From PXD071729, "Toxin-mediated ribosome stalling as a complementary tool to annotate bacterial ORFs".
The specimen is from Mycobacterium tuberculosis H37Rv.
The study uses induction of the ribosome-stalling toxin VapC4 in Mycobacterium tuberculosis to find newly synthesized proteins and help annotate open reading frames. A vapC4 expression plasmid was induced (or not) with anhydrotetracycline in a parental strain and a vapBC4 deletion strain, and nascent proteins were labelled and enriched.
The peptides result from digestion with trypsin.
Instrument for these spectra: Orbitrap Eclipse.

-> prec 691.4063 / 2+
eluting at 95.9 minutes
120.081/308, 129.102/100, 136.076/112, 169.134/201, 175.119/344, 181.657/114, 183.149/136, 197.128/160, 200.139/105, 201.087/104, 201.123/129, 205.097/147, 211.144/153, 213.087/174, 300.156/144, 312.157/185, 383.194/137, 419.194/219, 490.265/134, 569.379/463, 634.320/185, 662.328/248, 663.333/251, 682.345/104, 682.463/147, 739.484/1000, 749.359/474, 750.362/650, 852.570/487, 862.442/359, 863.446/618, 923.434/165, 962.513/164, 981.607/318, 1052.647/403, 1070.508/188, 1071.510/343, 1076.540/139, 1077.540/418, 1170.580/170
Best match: ETVAELGLPVVVR
Posterior probability: 99%
Chemical formula: C62H108N16O19 | Monoisotopic mass: 1380.7977 Da | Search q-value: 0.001 | From protein: Carbamoyl phosphate synthase large chain (carB, P9WPK3) | Measured neutral mass: 1380.798 Da | Order taken from the database: E1-V3, P9-V12
Identified fragments:
120.081/308 <?>, 129.102/100 <?>, 136.076/112 <?>, 169.134/201 <?>, 175.119/344 <y1>, 181.657/114 <?>, 183.149/136 <?>, 197.128/160 <?>, 200.139/105 <?>, 201.087/104 <?>, 201.123/129 <?>, 205.097/147 <?>, 211.144/153 <?>, 213.087/174 <b2-H2O>, 300.156/144 <int. VAE>, 312.157/185 <b3-H2O>, 383.194/137 <b4-H2O>, 419.194/219 <?>, 490.265/134 <?>, 569.379/463 <y5>, 634.320/185 <?>, 662.328/248 <?>, 663.333/251 <?>, 682.345/104 <b7-H2O>, 682.463/147 <y6>, 739.484/1000 <y7>, 749.359/474 <?>, 750.362/650 <?>, 852.570/487 <y8>, 862.442/359 <?>, 863.446/618 <?>, 923.434/165 <?>, 962.513/164 <?>, 981.607/318 <y9>, 1052.647/403 <y10>, 1070.508/188 <?>, 1071.510/343 <?>, 1076.540/139 <?>, 1077.540/418 <?>, 1170.580/170 <?>